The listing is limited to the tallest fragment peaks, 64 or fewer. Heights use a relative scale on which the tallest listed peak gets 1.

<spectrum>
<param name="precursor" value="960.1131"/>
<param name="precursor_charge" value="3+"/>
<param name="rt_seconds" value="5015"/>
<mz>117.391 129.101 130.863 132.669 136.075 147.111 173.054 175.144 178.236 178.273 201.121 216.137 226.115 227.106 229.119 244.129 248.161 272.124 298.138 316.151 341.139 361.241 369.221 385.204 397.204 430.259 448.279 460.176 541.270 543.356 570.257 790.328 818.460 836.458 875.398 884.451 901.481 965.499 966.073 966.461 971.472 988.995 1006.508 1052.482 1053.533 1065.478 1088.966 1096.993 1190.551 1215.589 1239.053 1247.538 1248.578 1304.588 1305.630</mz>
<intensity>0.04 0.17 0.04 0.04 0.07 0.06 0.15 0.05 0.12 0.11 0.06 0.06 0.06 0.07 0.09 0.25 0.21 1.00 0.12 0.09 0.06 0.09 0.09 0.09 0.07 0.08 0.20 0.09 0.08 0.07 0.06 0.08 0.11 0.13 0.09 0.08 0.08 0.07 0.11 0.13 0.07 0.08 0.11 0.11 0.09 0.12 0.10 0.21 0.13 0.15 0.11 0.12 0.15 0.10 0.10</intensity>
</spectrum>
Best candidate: no reliable match
Precursor neutral mass: 2877.317 Da

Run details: Conditions of this sample: organism: Saccharomyces cerevisiae. Cleavage enzyme: trypsin. The technique used to fragment the peptides was HCD.